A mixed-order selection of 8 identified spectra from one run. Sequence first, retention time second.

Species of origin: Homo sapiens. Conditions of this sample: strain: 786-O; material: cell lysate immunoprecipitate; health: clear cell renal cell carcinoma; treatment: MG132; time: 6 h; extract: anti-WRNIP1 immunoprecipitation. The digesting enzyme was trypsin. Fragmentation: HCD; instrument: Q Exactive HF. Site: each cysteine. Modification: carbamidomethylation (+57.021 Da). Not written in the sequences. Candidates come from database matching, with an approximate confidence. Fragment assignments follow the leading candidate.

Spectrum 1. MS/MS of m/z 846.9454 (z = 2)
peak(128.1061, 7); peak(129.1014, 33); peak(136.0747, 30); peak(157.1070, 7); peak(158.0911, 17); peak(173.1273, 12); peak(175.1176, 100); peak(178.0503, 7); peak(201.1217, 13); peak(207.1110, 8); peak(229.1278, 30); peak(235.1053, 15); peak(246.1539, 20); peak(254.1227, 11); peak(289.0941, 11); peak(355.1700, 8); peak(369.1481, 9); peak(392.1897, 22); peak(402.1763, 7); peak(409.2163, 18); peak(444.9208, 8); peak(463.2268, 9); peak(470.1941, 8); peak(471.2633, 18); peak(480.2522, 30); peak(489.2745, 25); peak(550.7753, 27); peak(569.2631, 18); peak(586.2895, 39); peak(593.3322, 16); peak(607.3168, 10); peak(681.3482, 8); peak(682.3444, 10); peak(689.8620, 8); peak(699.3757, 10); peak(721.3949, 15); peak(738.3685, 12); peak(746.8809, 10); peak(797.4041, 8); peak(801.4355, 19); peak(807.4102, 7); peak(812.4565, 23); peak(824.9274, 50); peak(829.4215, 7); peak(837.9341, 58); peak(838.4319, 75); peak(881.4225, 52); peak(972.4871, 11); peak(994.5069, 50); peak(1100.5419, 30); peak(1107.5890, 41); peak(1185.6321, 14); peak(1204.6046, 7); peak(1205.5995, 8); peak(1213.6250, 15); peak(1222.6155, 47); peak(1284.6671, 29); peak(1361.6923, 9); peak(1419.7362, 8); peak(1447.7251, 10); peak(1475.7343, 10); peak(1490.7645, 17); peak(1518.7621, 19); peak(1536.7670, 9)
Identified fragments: 175.1176 (y1), 246.1539 (y2), 409.2163 (y3), 480.2522 (y4), 593.3322 (y5), 721.3949 (y6), 881.4225 (y7), 994.5069 (y8), 1107.5890 (y9), 1222.6155 (y10), 689.8620 (y11++), 746.8809 (y12++), 797.4041 (y13++), 201.1217 (b2), 471.2633 (b4), 586.2895 (b5), 699.3757 (b6), 812.4565 (b7), 972.4871 (b8), 1100.5419 (b9), 550.7753 (b9++), 1213.6250 (b10), 607.3168 (b10++), 1284.6671 (b11), 1447.7251 (b12), 1518.7621 (b13), 157.1070 (y1-H2O), 158.0911 (y1-NH3), 229.1278 (y2-NH3), 392.1897 (y3-NH3), 463.2268 (y4-NH3), 1204.6046 (y10-H2O), 1205.5995 (y10-NH3), 1361.6923 (y11-NH3), 681.3482 (y11-NH3++), 1475.7343 (y12-NH3), 738.3685 (y12-NH3++), 569.2631 (b5-NH3), 682.3444 (b6-NH3), 173.1273 (a2), 1185.6321 (a10), 1419.7362 (a12), 1490.7645 (a13), 837.9341 (precursor-H2O++), 838.4319 (precursor-NH3++), 207.1110 (internal-AY-CO), 235.1053 (internal-AY), 289.0941 (internal-CQ), 402.1763 (internal-ICQ), 136.0747 (immonium Y)
Peptide matches: {"VTNRDIICQIAYAR": "99%"}
RT (min): 13.6

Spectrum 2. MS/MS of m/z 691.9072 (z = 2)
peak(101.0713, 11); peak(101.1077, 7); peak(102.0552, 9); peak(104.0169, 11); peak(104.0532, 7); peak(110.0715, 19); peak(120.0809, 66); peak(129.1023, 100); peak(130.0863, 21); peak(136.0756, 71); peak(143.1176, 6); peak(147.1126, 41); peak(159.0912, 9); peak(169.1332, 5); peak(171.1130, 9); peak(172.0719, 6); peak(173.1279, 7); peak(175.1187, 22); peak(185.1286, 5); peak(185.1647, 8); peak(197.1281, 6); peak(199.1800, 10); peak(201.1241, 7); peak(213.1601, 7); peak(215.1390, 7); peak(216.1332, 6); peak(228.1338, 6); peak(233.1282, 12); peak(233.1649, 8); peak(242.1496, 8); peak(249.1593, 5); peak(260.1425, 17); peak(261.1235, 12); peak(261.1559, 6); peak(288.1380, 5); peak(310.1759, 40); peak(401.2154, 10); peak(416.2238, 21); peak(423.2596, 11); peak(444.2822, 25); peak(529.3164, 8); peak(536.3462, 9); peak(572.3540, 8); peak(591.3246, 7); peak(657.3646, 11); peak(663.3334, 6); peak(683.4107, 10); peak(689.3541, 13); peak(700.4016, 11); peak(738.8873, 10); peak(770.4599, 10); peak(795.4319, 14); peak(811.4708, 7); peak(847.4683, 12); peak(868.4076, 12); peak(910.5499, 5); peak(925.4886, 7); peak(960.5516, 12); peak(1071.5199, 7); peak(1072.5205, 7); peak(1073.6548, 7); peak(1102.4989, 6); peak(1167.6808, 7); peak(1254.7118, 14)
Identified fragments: 147.1126 (y1), 310.1759 (y2), 423.2596 (y3), 536.3462 (y4), 683.4107 (y5), 811.4708 (y6), 910.5499 (y7), 1167.6808 (y10), 1254.7118 (y11), 216.1332 (b2), 700.4016 (b7), 847.4683 (b8), 960.5516 (b9), 129.1023 (y1-H2O), 130.0863 (y1-NH3), 101.1077 (a1), 173.1279 (internal-SL-CO), 185.1647 (internal-LV-CO), 201.1241 (internal-SL), 213.1601 (internal-LV), 228.1338 (internal-VQ), 101.0713 (immonium Q), 120.0809 (immonium F), 136.0756 (immonium Y)
Peptide matches: {"KSGSLVQFLLYK": "99%"}
RT (min): 17.0

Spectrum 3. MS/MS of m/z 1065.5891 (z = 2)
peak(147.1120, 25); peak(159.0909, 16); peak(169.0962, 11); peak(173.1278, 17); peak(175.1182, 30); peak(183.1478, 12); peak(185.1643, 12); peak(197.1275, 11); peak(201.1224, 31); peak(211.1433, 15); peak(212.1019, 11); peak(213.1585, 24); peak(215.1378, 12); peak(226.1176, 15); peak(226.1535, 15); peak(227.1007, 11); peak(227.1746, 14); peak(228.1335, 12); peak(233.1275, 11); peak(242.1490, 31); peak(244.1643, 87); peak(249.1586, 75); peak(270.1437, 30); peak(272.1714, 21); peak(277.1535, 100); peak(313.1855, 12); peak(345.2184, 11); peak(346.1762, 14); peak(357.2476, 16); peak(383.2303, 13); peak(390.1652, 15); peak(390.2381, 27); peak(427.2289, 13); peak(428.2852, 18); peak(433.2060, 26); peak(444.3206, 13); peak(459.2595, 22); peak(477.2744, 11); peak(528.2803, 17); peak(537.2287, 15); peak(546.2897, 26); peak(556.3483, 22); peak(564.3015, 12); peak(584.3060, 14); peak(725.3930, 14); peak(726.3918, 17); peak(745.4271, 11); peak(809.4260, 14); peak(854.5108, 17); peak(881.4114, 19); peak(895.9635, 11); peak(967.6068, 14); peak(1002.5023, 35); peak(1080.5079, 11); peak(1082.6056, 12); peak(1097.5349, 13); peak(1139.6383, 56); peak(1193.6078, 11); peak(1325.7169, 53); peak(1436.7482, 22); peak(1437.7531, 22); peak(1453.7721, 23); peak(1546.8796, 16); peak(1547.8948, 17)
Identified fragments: 147.1120 (y1), 244.1643 (y2), 357.2476 (y3), 428.2852 (y4), 556.3483 (y5), 854.5108 (y8), 1082.6056 (y10), 1139.6383 (y11), 1325.7169 (y12), 1453.7721 (y13), 277.1535 (b2), 390.2381 (b3), 477.2744 (b4), 564.3015 (b5), 226.1535 (y2-H2O), 1436.7482 (y13-NH3), 459.2595 (b4-H2O), 546.2897 (b5-H2O), 249.1586 (a2), 173.1278 (internal-LS-CO), 183.1478 (internal-LP-CO), 201.1224 (internal-LS), 211.1433 (internal-LP), 227.1746 (internal-LL), 228.1335 (internal-NI), 242.1490 (internal-IQ), 313.1855 (internal-IQA), 427.2289 (internal-ANIQ), 159.0909 (immonium W), 1437.7531 (y13-NH3 isotope)
Peptide matches: {"YLLSSIQWGDLANIQALPK": "90%"}
RT (min): 23.3

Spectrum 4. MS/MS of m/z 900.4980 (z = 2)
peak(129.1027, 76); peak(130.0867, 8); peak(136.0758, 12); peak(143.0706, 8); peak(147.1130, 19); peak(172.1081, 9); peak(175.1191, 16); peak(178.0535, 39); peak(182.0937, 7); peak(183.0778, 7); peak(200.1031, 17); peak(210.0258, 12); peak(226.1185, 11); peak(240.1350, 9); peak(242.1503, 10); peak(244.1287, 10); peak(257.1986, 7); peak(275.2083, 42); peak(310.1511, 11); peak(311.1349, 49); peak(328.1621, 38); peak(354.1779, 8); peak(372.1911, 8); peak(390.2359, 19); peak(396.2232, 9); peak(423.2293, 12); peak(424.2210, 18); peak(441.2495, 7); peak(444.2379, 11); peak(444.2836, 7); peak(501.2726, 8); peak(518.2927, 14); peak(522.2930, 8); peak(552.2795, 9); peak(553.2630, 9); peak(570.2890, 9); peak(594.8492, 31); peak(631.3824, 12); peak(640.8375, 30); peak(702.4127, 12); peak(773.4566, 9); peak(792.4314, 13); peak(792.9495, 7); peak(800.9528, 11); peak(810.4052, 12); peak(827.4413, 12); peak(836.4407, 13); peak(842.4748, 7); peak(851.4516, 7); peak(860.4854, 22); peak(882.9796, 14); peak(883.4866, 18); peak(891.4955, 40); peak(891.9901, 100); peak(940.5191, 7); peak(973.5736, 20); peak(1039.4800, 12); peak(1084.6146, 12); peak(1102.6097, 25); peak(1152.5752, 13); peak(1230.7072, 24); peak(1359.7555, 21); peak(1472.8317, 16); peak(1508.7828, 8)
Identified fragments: 147.1130 (y1), 275.2083 (y2), 390.2359 (y3), 518.2927 (y4), 631.3824 (y5), 702.4127 (y6), 773.4566 (y7), 860.4854 (y8), 973.5736 (y9), 1102.6097 (y10), 1230.7072 (y11), 1359.7555 (y12), 1472.8317 (y13), 800.9528 (y14++), 200.1031 (b2), 328.1621 (b3), 441.2495 (b4), 570.2890 (b5), 827.4413 (b7), 940.5191 (b8), 129.1027 (y1-H2O), 130.0867 (y1-NH3), 257.1986 (y2-H2O), 501.2726 (y4-NH3), 842.4748 (y8-H2O), 1084.6146 (y10-H2O), 792.4314 (y14-NH3++), 182.0937 (b2-H2O), 183.0778 (b2-NH3), 310.1511 (b3-H2O), 311.1349 (b3-NH3), 423.2293 (b4-H2O), 424.2210 (b4-NH3), 552.2795 (b5-H2O), 553.2630 (b5-NH3), 810.4052 (b7-NH3), 1152.5752 (b11-NH3), 1508.7828 (b14-NH3), 172.1081 (a2), 891.4955 (precursor-H2O++), 891.9901 (precursor-NH3++), 242.1503 (internal-QL), 244.1287 (internal-DK), 372.1911 (internal-QDK)
Peptide matches: {"QAQLEKELSAALQDKK": "99%"}
RT (min): 12.7

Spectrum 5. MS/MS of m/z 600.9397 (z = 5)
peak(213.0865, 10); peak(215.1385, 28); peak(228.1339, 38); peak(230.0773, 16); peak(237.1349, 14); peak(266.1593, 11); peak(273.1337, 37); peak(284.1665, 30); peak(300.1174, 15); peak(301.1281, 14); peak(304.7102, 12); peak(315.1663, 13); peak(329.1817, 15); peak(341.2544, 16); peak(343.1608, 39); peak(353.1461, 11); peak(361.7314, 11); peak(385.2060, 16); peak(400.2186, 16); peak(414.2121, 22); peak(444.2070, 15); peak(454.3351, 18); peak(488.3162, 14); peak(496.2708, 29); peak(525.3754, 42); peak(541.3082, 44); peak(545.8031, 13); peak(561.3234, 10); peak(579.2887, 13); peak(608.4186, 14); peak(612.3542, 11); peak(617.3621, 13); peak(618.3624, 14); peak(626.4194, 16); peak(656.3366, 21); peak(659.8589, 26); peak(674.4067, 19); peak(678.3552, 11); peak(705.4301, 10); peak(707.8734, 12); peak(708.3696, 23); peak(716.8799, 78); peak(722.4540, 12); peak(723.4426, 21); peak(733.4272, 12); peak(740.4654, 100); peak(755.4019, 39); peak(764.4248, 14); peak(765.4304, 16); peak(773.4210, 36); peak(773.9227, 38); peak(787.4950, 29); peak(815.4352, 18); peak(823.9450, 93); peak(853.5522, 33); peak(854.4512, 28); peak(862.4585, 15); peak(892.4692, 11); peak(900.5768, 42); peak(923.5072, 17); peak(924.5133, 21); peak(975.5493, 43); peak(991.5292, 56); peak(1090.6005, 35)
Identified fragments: 541.3082 (y5), 656.3366 (y6), 755.4019 (y7), 991.5292 (y9), 496.2708 (y9++), 1090.6005 (y10), 545.8031 (y10++), 659.8589 (y12++), 716.8799 (y13++), 773.4210 (y14++), 823.9450 (y15++), 341.2544 (b3), 454.3351 (b4), 525.3754 (b5), 626.4194 (b6), 740.4654 (b7), 853.5522 (b8), 266.1593 (y2-H2O), 707.8734 (y13-H2O++), 708.3696 (y13-NH3++), 815.4352 (y15-NH3++), 304.7102 (b6-H2O++), 722.4540 (b7-H2O), 723.4426 (b7-NH3), 361.7314 (b7-H2O++), 612.3542 (b12-H2O++), 215.1385 (internal-IT), 228.1339 (internal-NI), 230.0773 (internal-ND), 237.1349 (internal-VH), 329.1817 (internal-TNI), 343.1608 (internal-IND), 400.2186 (internal-LATN), 444.2070 (internal-TIND), 773.9227 (y14++ isotope)
Peptide matches: {"KIVLATNIAETSITINDIVHVVDSGLHK": "99%"}
RT (min): 22.4

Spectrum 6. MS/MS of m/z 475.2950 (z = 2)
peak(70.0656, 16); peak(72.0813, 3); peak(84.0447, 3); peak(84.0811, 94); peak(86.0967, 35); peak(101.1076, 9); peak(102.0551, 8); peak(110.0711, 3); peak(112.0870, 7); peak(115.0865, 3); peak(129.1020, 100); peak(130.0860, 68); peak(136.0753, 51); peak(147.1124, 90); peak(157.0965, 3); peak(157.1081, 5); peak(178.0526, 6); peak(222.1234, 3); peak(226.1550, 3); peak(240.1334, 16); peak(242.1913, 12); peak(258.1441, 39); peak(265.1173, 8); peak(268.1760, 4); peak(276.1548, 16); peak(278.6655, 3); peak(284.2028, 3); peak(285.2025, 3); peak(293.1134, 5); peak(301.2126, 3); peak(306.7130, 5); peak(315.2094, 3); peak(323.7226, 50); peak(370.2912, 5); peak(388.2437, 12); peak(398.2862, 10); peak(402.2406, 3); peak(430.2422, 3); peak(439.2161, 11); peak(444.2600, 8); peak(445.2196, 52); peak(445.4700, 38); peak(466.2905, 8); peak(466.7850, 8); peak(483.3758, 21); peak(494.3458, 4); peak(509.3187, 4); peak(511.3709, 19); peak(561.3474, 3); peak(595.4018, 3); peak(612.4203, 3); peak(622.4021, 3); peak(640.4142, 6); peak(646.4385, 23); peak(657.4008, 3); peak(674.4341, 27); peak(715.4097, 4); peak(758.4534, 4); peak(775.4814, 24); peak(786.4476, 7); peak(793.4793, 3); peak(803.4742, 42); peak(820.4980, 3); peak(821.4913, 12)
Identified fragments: 147.1124 (y1), 276.1548 (y2), 439.2161 (y3), 793.4793 (y6), 285.2025 (b2), 398.2862 (b3), 511.3709 (b4), 674.4341 (b5), 803.4742 (b6), 402.2406 (b6++), 129.1020 (y1-H2O), 130.0860 (y1-NH3), 258.1441 (y2-H2O), 268.1760 (b2-NH3), 494.3458 (b4-NH3), 657.4008 (b5-NH3), 786.4476 (b6-NH3), 370.2912 (a3), 483.3758 (a4), 646.4385 (a5), 775.4814 (a6), 466.2905 (precursor-H2O++), 466.7850 (precursor-NH3++), 265.1173 (internal-YE-CO), 293.1134 (internal-YE), 84.0447 (immonium E-H2O), 84.0811 (immonium K-NH3), 86.0967 (immonium L/I), 101.1076 (immonium K), 102.0551 (immonium E), 112.0870 (immonium R-NH3), 136.0753 (immonium Y)
Peptide matches: {"RKLIYEK": "99%"}
RT (min): 6.0

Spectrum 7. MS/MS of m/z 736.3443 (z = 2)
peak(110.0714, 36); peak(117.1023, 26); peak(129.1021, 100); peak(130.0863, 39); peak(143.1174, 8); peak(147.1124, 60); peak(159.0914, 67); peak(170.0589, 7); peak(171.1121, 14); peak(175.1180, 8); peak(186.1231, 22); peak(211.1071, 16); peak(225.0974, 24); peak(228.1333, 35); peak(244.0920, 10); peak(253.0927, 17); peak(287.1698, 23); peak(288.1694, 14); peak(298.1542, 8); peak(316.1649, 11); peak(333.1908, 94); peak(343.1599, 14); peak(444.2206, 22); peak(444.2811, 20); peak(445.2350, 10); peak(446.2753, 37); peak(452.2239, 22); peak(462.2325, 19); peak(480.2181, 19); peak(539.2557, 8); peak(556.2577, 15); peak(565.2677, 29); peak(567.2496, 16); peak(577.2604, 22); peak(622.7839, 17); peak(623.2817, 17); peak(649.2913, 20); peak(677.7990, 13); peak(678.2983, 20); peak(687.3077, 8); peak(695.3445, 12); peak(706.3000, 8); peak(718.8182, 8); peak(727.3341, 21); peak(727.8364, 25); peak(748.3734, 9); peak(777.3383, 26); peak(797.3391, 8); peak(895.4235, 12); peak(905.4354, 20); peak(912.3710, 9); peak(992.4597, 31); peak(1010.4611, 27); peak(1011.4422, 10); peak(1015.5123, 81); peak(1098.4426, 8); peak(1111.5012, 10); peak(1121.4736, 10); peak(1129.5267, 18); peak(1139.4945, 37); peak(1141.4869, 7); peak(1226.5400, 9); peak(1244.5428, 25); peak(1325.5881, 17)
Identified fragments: 147.1124 (y1), 333.1908 (y2), 462.2325 (y3), 577.2604 (y4), 706.3000 (y5), 777.3383 (y6), 905.4354 (y7), 992.4597 (y8), 1129.5267 (y9), 565.2677 (y9++), 1244.5428 (y10), 622.7839 (y10++), 228.1333 (b2), 343.1599 (b3), 480.2181 (b4), 567.2496 (b5), 695.3445 (b6), 895.4235 (b8), 1139.4945 (b10), 129.1021 (y1-H2O), 130.0863 (y1-NH3), 316.1649 (y2-NH3), 444.2206 (y3-H2O), 1111.5012 (y9-H2O), 556.2577 (y9-H2O++), 1226.5400 (y10-H2O), 677.7990 (y11-H2O++), 678.2983 (y11-NH3++), 211.1071 (b2-NH3), 748.3734 (b7-H2O), 1121.4736 (b10-H2O), 452.2239 (a4), 539.2557 (a5), 727.3341 (precursor-H2O++), 727.8364 (precursor-NH3++), 225.0974 (internal-HS), 244.0920 (internal-QD), 253.0927 (internal-DH), 287.1698 (internal-SKA), 110.0714 (immonium H), 159.0914 (immonium W), 623.2817 (y10++ isotope)
Peptide matches: {"VQDHSKAEDEWK": "99%"}
RT (min): 6.1

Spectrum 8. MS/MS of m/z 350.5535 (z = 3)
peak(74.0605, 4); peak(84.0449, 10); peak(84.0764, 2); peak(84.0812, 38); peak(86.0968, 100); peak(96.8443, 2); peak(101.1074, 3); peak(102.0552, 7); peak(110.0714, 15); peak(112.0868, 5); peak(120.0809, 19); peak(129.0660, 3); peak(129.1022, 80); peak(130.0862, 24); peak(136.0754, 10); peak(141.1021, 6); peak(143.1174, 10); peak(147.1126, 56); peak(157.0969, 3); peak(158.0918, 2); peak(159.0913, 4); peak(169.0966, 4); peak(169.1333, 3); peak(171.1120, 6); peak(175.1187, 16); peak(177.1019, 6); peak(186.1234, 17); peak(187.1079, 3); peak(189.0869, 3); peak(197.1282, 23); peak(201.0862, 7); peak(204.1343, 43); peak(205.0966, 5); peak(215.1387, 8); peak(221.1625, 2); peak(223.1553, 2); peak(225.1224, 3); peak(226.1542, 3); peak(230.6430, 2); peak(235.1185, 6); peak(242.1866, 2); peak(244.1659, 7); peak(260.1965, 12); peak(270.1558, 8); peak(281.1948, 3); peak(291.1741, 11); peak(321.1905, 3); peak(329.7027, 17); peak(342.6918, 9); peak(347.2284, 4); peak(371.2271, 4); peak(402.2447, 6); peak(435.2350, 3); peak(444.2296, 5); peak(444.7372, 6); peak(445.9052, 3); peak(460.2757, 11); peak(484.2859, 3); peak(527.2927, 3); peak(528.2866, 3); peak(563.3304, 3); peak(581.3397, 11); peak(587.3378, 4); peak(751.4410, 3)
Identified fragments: 147.1126 (y1), 74.0605 (y1++), 260.1965 (y2), 347.2284 (y3), 484.2859 (y4), 581.3397 (y5), 291.1741 (y5++), 751.4410 (y7), 186.1234 (b2), 129.1022 (y1-H2O), 130.0862 (y1-NH3), 242.1866 (y2-H2O), 563.3304 (y5-H2O), 169.0966 (b2-NH3), 281.1948 (b3-H2O), 141.1021 (b3-H2O++), 226.1542 (b5-H2O++), 435.2350 (internal-LPHS), 84.0812 (immonium K-NH3), 86.0968 (immonium L/I), 101.1074 (immonium K), 110.0714 (immonium H)
Peptide matches: {"GKIGLPHSIK": "99%"}
RT (min): 8.1